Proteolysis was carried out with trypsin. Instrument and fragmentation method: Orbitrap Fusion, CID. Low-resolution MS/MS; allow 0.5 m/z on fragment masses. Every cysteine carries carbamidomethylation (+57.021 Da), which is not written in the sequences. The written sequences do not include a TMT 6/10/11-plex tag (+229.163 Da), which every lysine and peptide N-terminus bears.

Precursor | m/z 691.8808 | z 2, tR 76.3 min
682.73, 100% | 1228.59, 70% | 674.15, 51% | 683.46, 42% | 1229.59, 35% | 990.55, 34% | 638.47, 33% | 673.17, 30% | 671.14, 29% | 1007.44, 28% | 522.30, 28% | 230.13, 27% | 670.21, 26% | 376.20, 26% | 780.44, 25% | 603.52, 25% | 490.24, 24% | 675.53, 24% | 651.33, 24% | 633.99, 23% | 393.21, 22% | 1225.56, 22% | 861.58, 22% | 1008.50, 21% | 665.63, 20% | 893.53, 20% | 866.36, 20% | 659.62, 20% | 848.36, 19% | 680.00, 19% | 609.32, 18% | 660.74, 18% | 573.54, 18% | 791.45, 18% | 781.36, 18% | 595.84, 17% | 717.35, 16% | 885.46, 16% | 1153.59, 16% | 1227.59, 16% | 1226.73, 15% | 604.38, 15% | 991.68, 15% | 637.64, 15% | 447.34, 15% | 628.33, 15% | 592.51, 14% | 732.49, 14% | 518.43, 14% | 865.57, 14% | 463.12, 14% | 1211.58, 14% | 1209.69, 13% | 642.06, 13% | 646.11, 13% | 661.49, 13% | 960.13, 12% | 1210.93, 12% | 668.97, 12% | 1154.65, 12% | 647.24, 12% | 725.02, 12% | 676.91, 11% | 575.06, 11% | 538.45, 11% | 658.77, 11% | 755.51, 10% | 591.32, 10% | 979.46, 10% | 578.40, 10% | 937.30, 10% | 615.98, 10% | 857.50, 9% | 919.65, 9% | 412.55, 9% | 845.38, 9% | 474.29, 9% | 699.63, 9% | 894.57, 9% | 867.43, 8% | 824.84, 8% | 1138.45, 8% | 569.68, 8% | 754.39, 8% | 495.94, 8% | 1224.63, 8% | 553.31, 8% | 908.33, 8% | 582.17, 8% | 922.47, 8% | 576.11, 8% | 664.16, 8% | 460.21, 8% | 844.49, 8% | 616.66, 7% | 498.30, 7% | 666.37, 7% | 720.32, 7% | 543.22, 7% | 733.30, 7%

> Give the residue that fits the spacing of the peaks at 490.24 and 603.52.
It works out to 113.28, which fits leucine or isoleucine (L/I) (residue mass 113.08).

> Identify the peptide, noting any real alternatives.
{"YEEEINK": "99%"}

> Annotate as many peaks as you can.
376.20 y1; 490.24 y2; 603.52 y3; 732.49 y4; 861.58 y5; 990.55 y6; 495.94 y6^2+; 393.21 b1; 522.30 b2; 651.33 b3; 780.44 b4; 893.53 b5; 1007.44 b6; 844.49 y5-NH3; 682.73 precursor-H2O^2+; 733.30 y4 isotope; 894.57 b5 isotope; 991.68 y6 isotope; 1008.50 b6 isotope